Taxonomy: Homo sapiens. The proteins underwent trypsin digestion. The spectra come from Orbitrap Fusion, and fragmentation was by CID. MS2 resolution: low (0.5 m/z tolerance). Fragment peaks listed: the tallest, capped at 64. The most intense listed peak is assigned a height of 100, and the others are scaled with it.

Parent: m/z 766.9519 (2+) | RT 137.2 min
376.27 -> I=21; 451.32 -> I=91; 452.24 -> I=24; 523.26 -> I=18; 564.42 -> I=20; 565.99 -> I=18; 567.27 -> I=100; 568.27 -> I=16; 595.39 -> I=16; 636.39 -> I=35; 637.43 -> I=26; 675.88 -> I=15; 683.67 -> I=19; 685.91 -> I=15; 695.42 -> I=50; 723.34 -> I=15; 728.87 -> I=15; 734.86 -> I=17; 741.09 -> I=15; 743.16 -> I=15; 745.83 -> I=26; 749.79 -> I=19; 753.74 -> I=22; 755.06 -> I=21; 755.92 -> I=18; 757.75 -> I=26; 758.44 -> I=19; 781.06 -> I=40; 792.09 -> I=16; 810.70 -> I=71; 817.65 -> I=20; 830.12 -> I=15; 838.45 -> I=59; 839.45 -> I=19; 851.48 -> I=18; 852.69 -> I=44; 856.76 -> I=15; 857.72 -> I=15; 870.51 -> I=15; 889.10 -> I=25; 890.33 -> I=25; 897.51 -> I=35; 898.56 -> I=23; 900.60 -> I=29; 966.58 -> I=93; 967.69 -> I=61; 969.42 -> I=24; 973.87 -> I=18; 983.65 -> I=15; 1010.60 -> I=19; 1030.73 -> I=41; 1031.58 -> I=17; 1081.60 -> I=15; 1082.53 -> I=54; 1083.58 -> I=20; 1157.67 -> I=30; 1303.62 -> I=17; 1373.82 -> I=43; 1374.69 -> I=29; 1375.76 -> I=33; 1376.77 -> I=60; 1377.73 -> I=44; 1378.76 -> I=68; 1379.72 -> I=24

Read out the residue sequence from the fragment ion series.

The uncharged mass of the precursor at m/z 766.9519 (2+) is 1531.889 Da.

y series | from C-terminus | start H2O + H+ (19.018):
y1 451.32: +432.30 = K(+304.21)
y2 564.42: +113.10 = L/I
y3 695.42: +131.00 = M
y5 897.51: +202.09 = possibly A + M, or D + S, or T + T (order not shown)
y6 1010.60: +113.09 = L/I
y7 1157.67: +147.07 = F
How far from the last y ion to MH+? 375.23 = A with the terminal +304.21

b ladder from the N-terminus, baseline proton = 1.007:
b1 376.27: +375.26 = A with the terminal +304.21
b2 523.26: +146.99 = F
b3 636.39: +113.13 = L/I
b4 723.34: +86.95 = S
b5 838.45: +115.11 = D
b6 969.42: +130.97 = M
b7 1082.53: +113.11 = L/I
Step from the last b ion to MH+ less water: 432.36 = K(+304.21)

Spectrum assigned to [+304.2071]-AFLSDMIK[+304.2071] (calc. 1531.893 Da). The masses do not tell L from I, so that choice is not read from the ladders.

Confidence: high, 99%
Assignments: {"451.32": "y1", "564.42": "y2", "695.42": "y3", "897.51": "y5", "1010.60": "y6", "1157.67": "y7", "376.27": "b1", "523.26": "b2", "636.39": "b3", "723.34": "b4", "838.45": "b5", "969.42": "b6", "1082.53": "b7", "452.24": "y1 isotope", "839.45": "b5 isotope", "898.56": "y5 isotope", "1083.58": "b7 isotope"}